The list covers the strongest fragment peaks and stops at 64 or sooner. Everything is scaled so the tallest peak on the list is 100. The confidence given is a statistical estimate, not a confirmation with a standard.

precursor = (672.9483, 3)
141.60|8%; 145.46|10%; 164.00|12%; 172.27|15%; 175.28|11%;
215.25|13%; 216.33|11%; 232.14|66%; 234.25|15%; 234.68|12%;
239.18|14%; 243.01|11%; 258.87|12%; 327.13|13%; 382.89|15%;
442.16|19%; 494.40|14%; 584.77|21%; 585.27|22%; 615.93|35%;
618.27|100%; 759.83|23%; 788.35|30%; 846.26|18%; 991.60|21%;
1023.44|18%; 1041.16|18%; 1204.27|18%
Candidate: DGPGDGPADGPEYDNGRDGR [0.90]
Modifications: none
Formula: C80H117N27O35
Monoisotopic mass: 2015.8205 Da
Precursor mass error: +1.3 ppm
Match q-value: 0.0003
From protein: Uncharacterized protein (THSYN_03460, A0A2K8U3F3)
Position in protein: 186-205
Protein's organism: Candidatus Thiodictyon
Residues the ladder does not order: D1-G4, P7-D9, G10-D18, G19-R20
Fragment matches:
y2+ 232.14
b4+ 327.13
b5+ 442.16
y11++ 618.27
y14++ 759.83
y15++ 788.35

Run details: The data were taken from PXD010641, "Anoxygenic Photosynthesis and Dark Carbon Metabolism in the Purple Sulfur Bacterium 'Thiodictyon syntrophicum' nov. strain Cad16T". Species: Candidatus Thiodictyon syntrophicum str. Cad16. Sample details: strain: Cad16T; genome: GCA_002813775.1; material: cells from in situ dialysis bag culture; medium: autotrophic Pfennig's medium II; setting: Lake Cadagno chemocline, in situ. Peptides were generated by digestion with trypsin. These are HCD spectra acquired on Q Exactive.